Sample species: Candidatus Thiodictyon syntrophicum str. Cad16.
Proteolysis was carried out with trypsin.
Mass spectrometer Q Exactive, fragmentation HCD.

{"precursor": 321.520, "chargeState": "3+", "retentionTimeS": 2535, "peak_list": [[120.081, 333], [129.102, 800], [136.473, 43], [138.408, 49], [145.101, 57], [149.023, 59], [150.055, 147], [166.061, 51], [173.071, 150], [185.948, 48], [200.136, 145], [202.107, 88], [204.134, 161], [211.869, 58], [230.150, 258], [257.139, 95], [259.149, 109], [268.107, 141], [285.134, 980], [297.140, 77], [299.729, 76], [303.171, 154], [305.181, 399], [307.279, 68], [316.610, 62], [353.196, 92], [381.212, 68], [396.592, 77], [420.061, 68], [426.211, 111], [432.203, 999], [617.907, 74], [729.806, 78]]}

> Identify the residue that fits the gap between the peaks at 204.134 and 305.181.
The distance between the peaks is 101.047, which fits the residue mass of threonine (T), 101.048.

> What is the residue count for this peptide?
Number of residues: 8.

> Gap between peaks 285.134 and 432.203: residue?
The difference is 147.069, which corresponds to phenylalanine (F), residue mass 147.068.

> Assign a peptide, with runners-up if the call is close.
#1 FHFLITKG, probability 95%

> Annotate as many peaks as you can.
120.081 (immonium F) | 204.134 (y2) | 230.150 (internal TK) | 257.139 (a2) | 285.134 (b2) | 305.181 (y3) | 432.203 (b3)

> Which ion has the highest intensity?
m/z 432.203 represents b3, namely the first 3 residues (FHF), charge 1+.

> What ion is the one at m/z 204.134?
m/z 204.134 represents y2, namely the last 2 residues (KG), charge 1+.

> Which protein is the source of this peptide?
SirA family protein (THSYN_17315, A0A2K8UAU5), residues 68 to 75.

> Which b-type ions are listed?
b2 and b3.